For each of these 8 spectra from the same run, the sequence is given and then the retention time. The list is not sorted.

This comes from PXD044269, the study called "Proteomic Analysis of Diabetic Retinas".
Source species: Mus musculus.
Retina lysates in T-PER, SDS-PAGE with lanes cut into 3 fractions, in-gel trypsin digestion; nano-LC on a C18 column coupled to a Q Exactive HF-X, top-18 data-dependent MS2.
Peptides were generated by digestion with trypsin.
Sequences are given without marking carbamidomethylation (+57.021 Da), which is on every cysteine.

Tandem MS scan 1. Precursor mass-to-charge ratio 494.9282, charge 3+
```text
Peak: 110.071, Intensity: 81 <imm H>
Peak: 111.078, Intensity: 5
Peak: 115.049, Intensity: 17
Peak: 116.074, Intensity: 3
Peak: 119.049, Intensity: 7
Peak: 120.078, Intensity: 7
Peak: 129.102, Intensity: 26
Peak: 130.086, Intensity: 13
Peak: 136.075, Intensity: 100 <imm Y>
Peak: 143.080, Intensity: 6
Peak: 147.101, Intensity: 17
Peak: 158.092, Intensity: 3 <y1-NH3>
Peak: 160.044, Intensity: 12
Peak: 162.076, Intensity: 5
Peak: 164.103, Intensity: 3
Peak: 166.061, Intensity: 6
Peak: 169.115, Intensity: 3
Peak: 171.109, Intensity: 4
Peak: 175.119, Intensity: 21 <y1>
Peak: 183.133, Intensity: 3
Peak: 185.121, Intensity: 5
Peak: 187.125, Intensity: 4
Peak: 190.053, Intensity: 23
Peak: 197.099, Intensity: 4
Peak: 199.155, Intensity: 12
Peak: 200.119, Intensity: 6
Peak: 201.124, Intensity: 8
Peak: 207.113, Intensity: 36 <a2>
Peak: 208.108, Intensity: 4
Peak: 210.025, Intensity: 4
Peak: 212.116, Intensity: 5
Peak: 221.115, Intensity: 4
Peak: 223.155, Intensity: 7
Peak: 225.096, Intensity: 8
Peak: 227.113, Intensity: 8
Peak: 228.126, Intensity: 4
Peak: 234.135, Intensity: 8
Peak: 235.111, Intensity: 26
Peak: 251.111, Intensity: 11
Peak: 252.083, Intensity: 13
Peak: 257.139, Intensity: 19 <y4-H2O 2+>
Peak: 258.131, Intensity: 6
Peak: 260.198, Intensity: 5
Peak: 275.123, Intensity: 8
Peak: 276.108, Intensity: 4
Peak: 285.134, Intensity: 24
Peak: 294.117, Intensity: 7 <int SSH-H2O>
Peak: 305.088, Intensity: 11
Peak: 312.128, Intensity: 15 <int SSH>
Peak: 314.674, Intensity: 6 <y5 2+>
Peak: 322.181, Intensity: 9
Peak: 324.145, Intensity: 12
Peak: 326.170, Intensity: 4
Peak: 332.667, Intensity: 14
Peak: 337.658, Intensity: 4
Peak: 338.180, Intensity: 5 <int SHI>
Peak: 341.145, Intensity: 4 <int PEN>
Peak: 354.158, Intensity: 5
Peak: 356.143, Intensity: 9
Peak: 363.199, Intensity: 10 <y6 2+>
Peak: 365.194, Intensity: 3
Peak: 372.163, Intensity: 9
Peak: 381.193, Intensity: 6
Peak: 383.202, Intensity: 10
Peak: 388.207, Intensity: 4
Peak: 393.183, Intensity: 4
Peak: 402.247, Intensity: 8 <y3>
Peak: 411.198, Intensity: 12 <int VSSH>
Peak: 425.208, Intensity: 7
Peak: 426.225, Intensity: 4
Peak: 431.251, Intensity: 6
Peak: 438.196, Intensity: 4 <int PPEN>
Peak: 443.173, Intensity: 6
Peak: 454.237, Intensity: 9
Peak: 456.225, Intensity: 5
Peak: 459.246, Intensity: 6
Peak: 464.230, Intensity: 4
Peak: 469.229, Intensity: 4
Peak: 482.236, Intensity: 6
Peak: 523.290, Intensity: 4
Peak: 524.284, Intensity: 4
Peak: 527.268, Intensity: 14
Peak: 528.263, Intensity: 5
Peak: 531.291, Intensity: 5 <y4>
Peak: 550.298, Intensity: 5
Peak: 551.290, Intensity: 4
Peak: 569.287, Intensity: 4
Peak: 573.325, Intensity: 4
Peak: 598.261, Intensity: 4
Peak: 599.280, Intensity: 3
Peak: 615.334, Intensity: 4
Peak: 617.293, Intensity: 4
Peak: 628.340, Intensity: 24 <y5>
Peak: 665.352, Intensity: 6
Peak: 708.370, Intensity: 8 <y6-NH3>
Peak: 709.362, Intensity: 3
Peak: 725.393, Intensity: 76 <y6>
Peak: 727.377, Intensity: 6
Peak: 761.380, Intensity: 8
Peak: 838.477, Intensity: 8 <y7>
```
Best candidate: YAVSSHIPPENIR
Posterior probability: 99%
RT (min): 24.9

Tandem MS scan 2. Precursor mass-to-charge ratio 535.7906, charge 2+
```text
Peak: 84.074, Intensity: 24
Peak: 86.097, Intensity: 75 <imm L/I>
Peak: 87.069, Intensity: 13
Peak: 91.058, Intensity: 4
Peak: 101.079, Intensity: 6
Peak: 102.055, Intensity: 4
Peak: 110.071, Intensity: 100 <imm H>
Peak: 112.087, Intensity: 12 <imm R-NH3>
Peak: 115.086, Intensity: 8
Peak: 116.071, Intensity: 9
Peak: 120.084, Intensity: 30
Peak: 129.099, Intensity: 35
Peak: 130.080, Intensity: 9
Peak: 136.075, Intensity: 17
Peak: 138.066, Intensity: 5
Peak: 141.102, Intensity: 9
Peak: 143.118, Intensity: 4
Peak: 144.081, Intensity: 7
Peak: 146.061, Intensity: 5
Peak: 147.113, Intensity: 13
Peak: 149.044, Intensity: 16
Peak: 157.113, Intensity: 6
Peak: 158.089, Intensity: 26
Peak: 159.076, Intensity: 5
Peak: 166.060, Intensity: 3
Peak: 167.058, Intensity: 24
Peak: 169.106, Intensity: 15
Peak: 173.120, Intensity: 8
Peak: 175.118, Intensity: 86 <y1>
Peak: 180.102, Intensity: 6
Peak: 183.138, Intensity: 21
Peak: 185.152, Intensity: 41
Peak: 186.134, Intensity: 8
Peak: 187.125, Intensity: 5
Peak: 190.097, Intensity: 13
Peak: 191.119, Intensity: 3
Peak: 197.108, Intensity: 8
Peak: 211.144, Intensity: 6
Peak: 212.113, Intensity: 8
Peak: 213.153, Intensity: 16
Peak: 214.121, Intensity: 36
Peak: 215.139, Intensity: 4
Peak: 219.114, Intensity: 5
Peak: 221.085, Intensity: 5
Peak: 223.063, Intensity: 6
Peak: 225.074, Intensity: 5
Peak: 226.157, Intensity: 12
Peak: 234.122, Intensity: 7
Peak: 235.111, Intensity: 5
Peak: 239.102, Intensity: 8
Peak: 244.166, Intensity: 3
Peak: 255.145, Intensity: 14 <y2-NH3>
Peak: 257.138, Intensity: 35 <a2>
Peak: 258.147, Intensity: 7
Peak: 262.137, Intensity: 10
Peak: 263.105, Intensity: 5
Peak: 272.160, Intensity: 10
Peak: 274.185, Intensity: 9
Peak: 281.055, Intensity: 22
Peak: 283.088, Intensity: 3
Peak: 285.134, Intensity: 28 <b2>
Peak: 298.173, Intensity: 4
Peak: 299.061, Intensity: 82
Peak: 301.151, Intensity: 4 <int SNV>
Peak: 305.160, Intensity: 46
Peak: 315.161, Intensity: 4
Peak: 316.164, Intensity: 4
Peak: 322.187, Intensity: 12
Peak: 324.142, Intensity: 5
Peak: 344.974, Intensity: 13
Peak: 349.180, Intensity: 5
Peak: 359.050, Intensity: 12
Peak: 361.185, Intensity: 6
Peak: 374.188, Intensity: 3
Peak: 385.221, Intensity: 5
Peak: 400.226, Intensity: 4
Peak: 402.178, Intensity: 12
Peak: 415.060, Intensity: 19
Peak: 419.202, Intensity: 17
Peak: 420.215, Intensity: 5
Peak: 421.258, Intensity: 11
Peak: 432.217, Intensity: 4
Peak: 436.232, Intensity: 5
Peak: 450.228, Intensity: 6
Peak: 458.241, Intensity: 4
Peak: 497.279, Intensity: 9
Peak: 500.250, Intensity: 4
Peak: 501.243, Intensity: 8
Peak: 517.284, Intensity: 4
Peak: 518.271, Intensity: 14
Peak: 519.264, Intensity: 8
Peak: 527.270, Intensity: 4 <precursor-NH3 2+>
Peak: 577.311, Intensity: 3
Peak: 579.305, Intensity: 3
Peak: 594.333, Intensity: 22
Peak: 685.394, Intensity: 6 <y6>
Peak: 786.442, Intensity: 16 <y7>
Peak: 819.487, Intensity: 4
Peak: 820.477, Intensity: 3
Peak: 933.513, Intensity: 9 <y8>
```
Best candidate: HFTSNVLPR
Posterior probability: 98%
Likely also present: IVAPISDSPKPPPQR, 3+, precursor 534.64. Ions: 400.226 y3, 497.279 y4, 594.333 y5, 819.487 y7
RT (min): 18.0

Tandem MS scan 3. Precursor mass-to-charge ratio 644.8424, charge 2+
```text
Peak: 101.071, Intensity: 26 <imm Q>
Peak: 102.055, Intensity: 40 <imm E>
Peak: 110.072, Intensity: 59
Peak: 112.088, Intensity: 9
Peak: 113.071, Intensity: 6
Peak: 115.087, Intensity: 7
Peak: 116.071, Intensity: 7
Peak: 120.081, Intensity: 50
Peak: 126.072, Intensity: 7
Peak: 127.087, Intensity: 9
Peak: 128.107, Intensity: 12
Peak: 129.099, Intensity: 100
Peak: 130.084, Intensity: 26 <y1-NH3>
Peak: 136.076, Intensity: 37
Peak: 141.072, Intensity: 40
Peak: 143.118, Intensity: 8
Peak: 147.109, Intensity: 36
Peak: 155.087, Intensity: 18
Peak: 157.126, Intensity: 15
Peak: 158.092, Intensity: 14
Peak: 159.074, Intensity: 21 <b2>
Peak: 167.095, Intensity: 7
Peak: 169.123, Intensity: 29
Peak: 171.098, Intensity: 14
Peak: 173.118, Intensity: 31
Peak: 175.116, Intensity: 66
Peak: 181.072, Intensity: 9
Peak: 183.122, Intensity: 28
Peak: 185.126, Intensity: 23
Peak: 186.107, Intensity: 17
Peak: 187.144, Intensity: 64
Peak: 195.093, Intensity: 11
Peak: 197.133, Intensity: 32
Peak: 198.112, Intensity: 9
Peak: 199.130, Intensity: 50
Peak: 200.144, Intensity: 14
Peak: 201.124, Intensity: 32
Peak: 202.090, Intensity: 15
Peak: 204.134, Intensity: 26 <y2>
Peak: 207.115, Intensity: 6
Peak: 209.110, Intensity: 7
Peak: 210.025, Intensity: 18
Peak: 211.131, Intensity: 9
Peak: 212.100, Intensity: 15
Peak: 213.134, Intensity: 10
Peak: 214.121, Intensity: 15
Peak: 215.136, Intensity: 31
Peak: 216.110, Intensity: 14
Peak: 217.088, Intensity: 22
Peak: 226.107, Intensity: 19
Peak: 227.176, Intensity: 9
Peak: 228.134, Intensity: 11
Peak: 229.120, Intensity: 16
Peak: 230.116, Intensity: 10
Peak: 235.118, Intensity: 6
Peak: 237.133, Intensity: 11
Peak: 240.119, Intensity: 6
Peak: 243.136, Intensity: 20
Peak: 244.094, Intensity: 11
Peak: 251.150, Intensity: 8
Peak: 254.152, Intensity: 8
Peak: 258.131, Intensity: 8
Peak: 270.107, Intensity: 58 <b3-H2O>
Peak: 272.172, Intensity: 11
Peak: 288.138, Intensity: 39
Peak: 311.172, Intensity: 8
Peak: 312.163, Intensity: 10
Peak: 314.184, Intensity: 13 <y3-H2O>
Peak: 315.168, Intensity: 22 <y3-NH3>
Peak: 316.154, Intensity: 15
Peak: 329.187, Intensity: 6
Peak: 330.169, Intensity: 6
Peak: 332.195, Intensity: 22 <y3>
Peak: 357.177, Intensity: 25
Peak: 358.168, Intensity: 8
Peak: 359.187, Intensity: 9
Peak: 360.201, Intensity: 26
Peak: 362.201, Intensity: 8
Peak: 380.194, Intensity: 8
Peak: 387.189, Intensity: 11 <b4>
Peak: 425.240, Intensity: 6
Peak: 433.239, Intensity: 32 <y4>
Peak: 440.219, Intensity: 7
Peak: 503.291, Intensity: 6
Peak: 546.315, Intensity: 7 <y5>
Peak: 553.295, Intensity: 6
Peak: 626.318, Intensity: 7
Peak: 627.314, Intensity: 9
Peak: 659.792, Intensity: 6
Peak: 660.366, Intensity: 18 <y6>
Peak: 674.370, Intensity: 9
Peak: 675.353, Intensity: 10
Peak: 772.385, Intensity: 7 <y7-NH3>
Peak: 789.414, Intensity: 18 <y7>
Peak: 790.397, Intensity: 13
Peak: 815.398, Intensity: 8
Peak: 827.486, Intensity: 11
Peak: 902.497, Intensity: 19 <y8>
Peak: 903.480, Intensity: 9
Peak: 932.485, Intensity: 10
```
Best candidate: ASEVLENLTQGK
Posterior probability: 99%
RT (min): 25.8

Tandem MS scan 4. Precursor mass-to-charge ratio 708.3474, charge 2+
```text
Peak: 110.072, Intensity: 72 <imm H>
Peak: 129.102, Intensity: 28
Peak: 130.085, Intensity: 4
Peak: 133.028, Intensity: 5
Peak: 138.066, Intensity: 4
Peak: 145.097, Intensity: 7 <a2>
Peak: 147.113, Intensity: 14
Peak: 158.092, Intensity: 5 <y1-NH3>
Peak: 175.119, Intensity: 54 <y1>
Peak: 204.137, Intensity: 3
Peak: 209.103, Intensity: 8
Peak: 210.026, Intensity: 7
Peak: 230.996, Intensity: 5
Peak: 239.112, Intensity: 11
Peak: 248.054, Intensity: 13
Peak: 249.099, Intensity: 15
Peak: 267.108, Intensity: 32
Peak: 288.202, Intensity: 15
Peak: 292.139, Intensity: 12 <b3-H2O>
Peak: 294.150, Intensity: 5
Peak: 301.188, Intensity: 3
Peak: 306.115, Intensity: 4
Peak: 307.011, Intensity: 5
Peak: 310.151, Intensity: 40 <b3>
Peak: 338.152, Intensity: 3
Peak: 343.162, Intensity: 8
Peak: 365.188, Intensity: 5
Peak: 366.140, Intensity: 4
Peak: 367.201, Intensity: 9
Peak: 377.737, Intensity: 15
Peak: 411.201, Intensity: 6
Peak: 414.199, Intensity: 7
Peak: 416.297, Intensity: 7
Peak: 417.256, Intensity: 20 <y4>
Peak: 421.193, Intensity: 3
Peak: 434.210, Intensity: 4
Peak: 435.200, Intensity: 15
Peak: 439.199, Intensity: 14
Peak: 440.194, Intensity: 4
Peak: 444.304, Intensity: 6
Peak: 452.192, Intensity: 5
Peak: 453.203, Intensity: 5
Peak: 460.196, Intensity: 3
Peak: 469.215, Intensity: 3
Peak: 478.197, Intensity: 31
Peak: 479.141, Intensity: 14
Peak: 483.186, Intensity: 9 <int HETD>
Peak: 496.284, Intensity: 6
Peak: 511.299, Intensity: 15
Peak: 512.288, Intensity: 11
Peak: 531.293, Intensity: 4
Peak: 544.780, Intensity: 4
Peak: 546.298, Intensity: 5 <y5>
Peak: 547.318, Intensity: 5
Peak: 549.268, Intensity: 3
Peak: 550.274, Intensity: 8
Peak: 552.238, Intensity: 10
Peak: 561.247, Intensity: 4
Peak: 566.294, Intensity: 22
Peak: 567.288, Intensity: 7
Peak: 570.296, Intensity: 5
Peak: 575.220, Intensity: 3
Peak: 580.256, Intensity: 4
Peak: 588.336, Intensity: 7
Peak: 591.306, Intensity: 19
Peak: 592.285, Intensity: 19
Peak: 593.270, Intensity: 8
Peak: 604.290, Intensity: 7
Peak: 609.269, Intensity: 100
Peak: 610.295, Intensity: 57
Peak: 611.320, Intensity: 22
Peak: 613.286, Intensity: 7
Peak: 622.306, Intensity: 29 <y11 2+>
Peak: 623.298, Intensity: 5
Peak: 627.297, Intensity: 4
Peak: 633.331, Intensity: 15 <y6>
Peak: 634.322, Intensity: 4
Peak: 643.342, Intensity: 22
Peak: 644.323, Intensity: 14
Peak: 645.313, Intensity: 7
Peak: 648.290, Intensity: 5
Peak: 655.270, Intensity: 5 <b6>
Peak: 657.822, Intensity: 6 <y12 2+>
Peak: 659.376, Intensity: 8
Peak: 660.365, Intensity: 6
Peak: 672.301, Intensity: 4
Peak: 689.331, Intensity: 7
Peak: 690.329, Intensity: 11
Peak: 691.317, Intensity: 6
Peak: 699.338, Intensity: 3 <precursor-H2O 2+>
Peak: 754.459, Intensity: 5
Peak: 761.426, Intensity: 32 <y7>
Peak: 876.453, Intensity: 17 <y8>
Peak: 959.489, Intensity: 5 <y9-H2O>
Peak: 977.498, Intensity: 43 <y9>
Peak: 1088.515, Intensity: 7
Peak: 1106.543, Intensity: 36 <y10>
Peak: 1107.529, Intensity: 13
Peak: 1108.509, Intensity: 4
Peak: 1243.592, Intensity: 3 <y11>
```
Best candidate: TAHETDKSEGGKR
Posterior probability: 99%
RT (min): 11.1

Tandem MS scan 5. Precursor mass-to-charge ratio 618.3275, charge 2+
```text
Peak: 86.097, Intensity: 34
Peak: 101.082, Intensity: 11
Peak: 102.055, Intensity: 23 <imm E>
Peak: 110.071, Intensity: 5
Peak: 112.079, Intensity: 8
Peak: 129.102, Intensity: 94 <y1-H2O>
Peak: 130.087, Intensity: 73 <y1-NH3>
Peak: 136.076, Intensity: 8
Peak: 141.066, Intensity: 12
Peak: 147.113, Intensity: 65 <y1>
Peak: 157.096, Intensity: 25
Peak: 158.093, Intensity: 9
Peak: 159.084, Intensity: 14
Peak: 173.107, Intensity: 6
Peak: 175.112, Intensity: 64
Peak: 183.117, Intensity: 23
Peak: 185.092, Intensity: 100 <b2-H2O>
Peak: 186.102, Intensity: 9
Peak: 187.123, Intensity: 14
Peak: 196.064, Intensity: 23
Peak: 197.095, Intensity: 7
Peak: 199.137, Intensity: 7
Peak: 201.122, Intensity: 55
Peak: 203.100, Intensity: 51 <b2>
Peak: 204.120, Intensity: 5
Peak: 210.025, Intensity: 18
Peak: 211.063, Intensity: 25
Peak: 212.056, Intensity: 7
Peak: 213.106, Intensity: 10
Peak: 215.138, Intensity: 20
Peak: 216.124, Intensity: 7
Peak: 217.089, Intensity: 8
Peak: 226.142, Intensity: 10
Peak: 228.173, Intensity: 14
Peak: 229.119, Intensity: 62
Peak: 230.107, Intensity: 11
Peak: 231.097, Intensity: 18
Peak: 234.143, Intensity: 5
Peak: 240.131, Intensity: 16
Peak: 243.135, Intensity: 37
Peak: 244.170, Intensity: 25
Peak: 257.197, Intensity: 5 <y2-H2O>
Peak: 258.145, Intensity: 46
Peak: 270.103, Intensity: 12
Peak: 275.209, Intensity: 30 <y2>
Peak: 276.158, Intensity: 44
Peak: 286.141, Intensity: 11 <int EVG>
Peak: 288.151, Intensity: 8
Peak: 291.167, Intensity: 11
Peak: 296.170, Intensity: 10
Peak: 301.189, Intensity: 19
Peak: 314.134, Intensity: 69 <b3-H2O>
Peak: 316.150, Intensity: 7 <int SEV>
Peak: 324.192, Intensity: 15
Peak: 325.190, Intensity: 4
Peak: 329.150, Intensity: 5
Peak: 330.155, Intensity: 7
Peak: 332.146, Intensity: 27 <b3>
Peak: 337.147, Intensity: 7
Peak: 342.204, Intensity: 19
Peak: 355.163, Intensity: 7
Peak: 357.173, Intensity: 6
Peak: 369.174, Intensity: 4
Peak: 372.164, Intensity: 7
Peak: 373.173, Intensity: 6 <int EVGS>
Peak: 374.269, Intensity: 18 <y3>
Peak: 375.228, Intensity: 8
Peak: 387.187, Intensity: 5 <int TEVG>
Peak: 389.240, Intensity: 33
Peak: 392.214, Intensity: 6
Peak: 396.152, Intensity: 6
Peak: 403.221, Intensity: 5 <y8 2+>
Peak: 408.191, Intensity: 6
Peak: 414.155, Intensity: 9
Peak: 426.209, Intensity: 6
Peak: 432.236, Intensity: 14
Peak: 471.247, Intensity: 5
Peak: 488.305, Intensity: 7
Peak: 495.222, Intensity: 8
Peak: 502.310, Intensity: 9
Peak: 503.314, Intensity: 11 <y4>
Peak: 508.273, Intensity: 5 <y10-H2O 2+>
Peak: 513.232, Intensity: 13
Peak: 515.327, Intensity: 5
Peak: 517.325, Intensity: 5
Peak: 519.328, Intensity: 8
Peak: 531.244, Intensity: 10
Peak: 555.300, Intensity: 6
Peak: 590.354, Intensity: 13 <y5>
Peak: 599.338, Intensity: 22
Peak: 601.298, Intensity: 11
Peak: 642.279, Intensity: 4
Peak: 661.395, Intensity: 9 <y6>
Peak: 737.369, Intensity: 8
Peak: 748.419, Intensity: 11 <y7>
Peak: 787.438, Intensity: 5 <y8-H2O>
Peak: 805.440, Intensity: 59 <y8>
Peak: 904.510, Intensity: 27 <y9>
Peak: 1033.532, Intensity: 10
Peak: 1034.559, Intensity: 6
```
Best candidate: TTEVGSASEVKK
Posterior probability: 99%
RT (min): 12.2

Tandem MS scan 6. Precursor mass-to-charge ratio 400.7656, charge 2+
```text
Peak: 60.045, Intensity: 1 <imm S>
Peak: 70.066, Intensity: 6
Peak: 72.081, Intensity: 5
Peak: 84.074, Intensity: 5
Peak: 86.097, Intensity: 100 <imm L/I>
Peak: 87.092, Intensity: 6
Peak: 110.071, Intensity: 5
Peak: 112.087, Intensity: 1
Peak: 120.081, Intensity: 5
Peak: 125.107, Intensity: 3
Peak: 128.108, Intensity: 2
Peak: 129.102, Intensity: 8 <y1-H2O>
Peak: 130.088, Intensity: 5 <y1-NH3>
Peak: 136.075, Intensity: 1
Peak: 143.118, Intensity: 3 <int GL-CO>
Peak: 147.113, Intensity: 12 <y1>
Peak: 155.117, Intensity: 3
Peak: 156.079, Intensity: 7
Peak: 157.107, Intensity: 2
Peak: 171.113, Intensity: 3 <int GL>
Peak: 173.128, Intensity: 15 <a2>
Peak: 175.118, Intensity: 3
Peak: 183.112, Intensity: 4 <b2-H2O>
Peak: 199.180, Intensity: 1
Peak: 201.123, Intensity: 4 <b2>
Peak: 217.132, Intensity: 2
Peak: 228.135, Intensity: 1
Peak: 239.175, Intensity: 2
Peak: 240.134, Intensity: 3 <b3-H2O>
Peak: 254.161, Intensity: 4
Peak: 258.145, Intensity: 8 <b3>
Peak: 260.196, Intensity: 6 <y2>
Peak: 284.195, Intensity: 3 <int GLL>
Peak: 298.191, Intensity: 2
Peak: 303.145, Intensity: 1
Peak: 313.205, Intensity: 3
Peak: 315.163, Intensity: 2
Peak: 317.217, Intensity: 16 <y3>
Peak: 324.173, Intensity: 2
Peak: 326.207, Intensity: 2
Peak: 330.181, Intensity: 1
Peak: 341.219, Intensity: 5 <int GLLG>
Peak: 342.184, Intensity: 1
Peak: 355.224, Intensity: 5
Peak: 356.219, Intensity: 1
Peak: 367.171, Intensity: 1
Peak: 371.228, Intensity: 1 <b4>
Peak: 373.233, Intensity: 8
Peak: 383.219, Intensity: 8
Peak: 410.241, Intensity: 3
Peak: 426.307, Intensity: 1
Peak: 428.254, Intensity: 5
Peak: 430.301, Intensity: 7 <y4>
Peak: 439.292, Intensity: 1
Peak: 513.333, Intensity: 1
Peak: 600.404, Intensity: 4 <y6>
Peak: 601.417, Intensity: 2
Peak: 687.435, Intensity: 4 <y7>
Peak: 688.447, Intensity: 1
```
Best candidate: LSGLLGLK
Posterior probability: 99%
RT (min): 28.5

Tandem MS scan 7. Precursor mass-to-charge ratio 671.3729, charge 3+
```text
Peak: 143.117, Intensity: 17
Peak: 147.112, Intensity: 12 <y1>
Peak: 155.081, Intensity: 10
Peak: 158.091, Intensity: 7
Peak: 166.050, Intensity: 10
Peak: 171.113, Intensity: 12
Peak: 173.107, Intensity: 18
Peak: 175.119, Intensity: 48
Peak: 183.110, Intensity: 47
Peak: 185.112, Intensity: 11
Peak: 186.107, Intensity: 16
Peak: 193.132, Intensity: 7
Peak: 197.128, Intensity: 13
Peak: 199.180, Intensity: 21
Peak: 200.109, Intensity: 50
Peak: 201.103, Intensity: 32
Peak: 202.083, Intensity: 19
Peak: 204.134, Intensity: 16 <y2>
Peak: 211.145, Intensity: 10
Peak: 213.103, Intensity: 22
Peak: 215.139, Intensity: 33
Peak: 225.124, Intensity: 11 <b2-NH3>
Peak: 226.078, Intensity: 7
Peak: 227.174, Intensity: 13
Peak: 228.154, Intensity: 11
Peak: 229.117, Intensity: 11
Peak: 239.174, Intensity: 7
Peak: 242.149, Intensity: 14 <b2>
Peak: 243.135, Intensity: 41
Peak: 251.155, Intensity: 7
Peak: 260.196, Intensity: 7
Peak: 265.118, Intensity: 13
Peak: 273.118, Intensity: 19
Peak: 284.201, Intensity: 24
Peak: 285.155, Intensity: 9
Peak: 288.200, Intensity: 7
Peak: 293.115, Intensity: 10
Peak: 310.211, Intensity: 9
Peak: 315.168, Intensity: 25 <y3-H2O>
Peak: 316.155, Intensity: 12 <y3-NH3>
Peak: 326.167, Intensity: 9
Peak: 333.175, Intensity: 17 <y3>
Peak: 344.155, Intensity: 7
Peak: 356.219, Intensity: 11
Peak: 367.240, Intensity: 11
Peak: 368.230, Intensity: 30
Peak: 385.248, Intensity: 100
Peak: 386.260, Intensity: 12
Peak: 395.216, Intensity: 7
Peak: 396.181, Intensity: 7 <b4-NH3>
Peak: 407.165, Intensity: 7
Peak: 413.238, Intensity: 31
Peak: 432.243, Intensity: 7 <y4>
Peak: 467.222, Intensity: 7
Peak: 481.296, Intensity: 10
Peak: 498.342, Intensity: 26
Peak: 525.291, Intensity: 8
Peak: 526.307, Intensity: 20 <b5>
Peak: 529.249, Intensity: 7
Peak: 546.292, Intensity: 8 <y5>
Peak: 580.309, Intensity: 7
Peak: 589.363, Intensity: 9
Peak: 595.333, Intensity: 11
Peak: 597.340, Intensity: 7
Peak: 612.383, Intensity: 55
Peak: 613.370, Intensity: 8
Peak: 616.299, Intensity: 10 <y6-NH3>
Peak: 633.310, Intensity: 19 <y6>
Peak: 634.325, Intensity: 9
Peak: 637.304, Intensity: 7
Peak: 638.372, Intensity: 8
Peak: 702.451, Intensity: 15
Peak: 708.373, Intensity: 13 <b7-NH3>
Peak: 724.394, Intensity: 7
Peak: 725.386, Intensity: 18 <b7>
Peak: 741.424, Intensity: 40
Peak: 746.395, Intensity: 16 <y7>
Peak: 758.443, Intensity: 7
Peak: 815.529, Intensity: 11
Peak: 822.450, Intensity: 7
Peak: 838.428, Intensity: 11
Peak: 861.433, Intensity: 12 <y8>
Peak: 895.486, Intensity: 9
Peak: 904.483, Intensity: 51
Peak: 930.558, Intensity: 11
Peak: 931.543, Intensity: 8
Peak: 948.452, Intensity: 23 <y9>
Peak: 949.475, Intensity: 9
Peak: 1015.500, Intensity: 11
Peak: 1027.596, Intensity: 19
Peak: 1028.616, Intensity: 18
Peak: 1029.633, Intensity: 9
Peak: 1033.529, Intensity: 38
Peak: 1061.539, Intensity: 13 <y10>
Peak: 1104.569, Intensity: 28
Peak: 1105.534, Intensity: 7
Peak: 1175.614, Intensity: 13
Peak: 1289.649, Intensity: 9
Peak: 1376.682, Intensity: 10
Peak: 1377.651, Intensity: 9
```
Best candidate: LQNGLQALLISDLSNVEGK
Posterior probability: 99%
Likely also present: GLIEIISNAAEYENIPIR, 3+, precursor 672.37. Ions: 171.113 b2, 175.119 y1, 288.200 y2, 413.238 b4, 612.383 y5, 741.424 y6, 904.483 y7, 1033.529 y8, 1104.569 y9, 1289.649 y11, 1376.682 y12
RT (min): 36.0

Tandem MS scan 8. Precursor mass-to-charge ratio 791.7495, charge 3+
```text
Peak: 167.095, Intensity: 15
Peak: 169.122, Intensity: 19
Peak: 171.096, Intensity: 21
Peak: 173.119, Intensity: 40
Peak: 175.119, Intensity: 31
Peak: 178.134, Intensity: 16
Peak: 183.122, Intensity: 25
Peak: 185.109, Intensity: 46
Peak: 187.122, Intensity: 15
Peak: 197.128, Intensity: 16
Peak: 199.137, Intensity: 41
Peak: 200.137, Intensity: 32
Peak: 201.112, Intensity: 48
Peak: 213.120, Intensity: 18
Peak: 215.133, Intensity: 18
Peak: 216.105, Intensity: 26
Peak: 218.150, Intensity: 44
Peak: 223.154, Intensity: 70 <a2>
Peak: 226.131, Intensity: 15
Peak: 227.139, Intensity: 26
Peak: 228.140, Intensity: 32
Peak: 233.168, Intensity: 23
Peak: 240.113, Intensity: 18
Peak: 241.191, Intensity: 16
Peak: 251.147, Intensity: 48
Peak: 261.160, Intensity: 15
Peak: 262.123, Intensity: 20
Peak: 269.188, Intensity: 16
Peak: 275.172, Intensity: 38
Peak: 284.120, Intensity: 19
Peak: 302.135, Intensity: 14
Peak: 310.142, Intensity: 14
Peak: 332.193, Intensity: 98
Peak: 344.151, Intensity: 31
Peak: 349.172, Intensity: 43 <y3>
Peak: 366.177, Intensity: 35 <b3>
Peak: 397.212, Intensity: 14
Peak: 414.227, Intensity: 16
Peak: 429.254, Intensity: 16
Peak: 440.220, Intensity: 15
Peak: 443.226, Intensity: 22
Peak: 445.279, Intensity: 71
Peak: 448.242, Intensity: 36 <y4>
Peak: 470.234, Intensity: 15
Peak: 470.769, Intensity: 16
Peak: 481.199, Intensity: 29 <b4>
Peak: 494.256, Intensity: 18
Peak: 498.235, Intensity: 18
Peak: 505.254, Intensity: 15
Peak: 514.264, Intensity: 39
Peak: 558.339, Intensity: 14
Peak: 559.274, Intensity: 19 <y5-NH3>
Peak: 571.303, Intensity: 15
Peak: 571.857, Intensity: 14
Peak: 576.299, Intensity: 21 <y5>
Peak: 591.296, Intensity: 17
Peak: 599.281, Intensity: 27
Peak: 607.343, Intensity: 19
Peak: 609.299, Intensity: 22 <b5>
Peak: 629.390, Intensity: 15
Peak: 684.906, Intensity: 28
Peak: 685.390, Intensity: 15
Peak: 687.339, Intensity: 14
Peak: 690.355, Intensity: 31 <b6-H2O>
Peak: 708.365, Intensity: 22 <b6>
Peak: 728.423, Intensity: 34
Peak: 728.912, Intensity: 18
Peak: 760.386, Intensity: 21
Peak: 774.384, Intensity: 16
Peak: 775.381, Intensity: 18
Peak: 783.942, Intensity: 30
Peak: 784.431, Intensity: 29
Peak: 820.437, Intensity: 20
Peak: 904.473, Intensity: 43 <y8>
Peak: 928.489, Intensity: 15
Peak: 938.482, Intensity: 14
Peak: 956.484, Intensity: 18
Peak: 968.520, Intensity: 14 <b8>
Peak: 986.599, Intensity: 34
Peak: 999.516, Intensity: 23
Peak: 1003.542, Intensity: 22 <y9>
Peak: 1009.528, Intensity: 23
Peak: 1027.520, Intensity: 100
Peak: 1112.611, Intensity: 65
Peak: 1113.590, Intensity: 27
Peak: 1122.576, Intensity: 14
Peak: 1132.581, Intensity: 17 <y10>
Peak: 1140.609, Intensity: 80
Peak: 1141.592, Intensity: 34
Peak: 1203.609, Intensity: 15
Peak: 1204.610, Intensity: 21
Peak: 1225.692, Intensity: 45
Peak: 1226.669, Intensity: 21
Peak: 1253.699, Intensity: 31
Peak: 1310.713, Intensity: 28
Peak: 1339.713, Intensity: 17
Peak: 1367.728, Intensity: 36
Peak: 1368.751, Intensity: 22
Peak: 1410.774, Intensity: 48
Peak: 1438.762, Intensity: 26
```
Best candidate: HIDDKVFLTTAEVISQQVSDK
Posterior probability: 99%
RT (min): 32.5